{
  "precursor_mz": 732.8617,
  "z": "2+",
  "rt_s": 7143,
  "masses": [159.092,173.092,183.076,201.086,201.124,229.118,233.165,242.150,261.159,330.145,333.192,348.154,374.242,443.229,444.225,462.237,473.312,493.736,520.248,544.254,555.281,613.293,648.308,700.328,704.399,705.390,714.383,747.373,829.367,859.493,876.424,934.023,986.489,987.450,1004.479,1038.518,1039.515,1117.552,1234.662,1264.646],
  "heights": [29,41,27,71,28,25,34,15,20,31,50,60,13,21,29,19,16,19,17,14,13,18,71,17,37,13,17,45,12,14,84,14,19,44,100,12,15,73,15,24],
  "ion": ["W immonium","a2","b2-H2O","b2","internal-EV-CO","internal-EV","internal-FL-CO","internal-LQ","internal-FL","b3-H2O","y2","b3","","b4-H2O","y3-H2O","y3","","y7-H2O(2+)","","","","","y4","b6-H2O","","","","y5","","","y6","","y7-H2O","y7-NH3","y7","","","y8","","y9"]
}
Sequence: EAFLQEVWEWK - 0.99
Formula: C71H97N15O19
Precursor error: +0.2 ppm
Share of listed intensity explained: 80%
Bonds covered: 8 of 10
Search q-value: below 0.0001
Observed mass: 1463.709 Da
Residues the ladder does not order: E1-A2, W10-K11

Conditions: The sample was sourced from Cricetulus griseus. The study asks how lowering culture temperature changes the proteome of a monoclonal antibody-producing CHO-K1 cell line. Shake-flask cultures were grown at 37 °C, and after 48 h some flasks were shifted to 31 °C while the others stayed at 37 °C. Cells were sampled for label-free LC-MS/MS proteomics. Cells were lysed in RIPA buffer with sonication, then digested with trypsin by semi-automated SP3. Peptides were separated by nano C18 reversed-phase LC with a 150 min gradient and analysed by Orbitrap DDA (top 20 HCD) in positive mode. The sample: strain: CHO-K1 (monoclonal antibody producing); material: cells; medium: SFM-II; treatment: temperature shift to 31 °C. Protease used: trypsin. The mass spectrometer used was Orbitrap Eclipse, with HCD as the fragmentation method.